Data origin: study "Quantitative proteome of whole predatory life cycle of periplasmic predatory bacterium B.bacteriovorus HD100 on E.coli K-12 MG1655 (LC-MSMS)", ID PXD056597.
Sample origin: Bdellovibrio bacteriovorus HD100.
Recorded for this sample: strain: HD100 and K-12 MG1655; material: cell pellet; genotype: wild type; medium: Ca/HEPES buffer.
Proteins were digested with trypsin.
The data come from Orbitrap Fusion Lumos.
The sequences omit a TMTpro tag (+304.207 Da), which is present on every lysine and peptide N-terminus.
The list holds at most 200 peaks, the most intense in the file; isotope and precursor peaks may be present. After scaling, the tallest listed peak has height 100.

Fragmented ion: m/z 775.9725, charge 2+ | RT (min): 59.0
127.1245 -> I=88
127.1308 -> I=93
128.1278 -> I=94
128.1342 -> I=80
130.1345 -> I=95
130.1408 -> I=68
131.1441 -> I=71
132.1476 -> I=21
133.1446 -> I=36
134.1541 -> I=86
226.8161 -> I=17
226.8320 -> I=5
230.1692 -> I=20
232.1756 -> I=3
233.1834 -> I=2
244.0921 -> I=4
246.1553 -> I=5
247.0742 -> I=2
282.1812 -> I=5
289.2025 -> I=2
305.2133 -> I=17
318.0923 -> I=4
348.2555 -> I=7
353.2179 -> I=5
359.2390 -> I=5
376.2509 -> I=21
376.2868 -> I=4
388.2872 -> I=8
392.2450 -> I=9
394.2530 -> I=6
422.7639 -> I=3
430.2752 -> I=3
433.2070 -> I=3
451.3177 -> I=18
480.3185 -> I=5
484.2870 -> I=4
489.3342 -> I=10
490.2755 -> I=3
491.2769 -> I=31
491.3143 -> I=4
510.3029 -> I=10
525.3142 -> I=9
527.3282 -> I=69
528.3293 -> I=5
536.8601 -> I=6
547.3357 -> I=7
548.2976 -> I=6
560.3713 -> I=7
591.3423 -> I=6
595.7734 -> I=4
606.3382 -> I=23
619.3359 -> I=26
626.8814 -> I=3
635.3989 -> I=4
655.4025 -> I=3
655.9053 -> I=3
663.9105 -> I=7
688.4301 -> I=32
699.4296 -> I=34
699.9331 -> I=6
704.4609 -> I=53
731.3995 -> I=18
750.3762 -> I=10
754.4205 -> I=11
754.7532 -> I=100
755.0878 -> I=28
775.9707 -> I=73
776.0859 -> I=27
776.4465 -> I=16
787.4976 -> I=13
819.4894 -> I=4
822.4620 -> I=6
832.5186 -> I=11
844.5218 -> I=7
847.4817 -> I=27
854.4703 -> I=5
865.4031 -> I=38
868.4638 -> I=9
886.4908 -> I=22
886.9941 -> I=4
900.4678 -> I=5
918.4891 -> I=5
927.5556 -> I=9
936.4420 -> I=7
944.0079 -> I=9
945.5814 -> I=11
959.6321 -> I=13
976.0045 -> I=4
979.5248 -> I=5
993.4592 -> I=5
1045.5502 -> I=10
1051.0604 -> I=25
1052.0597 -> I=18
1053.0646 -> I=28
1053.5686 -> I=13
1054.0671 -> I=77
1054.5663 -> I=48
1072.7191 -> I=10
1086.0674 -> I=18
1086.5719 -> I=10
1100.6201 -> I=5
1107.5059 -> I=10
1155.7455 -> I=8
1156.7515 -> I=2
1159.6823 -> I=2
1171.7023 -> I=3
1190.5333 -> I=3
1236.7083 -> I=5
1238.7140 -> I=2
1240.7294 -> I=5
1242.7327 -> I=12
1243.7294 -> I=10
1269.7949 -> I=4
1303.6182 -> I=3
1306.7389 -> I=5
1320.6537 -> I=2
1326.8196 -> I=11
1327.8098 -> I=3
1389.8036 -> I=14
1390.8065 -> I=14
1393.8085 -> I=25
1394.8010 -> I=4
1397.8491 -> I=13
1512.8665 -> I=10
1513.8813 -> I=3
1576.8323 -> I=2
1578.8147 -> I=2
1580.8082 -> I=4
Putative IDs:
#1 SVDIGAPGVK, probability 0.90
Chemical formula: C57[13C]14H121N13[15N]4O20; Theoretical neutral mass: 1549.9325 Da; Intensity explained: 44%; Backbone bonds with an ion: 6 of 9; Neutral mass: 1549.930 Da
Marked peaks: 127.12 is reporter ion; 127.13 is reporter ion; 128.13 is reporter ion; 128.13 is reporter ion; 130.13 is reporter ion; 130.14 is reporter ion; 131.14 is reporter ion; 132.15 is reporter ion; 133.14 is reporter ion; 134.15 is reporter ion; 305.21 is whole tag; 392.25 is b1; 451.32 is y1; 491.31 is b2; 606.34 is b3; 704.46 is y4; 775.97 is p++; 819.49 is a6; 832.52 is y6; 847.48 is b6; 1100.62 is b9
Probably mixed in: ADGAMDAGNM(+15.99)LKPALAR (3+), giving 246.16 is y2; 359.24 is y3; 430.28 is y4; 491.28 is b2; 527.33 is y5; 548.30 is b3; 619.34 is b4; 750.38 is b5; 865.40 is b6; 936.44 is b7; 959.63 is y6; 993.46 is b8; 1072.72 is y7; 1107.51 is b9; 1390.81 is y10